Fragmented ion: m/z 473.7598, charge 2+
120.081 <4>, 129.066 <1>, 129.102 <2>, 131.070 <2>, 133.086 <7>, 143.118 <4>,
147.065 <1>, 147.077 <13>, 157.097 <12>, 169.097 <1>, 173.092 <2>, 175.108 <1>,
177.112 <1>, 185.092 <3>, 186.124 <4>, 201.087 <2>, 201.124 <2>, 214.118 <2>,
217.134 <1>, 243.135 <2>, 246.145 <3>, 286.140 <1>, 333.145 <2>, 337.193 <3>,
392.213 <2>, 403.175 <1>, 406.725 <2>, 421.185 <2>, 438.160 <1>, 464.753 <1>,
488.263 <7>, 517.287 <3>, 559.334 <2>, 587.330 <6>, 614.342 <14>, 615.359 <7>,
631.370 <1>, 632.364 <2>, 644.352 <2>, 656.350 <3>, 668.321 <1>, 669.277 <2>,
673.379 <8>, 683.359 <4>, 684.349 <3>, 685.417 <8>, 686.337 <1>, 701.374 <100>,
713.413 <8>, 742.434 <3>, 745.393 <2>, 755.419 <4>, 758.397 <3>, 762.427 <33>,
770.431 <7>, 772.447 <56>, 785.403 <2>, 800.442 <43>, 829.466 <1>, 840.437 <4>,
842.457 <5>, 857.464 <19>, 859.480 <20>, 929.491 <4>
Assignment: SPFRVNVGA, 99%
Modified residues: none; Calculated mass: 945.5032 Da; Backbone bonds with an ion: 8 of 8; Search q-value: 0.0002; Protein match: Filamin-A (FLNA, P21333); Location: 757-765; Taxon: Homo sapiens; Residues the ladder does not order: none
Peaks accounted for: 120.081 is immonium F; 129.066 is y2-18; 147.077 is y2; 157.097 is a2; 185.092 is b2; 186.124 is internal VN-28; 214.118 is internal VN; 246.145 is y3; 392.213 is b7-17^2+; 464.753 is precursor-18^2+; 488.263 is b4; 517.287 is internal FRVN; 559.334 is a5; 587.330 is b5; 614.342 is internal PFRVN; 615.359 is y6; 673.379 is a6; 683.359 is b6-18; 684.349 is b6-17; 701.374 is b6; 713.413 is internal PFRVNV; 745.393 is y7-17; 762.427 is y7; 772.447 is a7; 800.442 is b7; 829.466 is a8; 840.437 is b8-17; 842.457 is y8-17; 857.464 is b8; 859.480 is y8

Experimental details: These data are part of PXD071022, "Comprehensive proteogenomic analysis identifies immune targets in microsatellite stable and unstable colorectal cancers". Material from Homo sapiens was analysed. The sample: material: primary tumor tissue (large intestine); clinical group: mucinous adenocarcinoma; extract: HLA class I peptides (W6/32 immunoprecipitation). These peptides were analyzed without prior protease digestion. Note that the instrument was Orbitrap Ascend.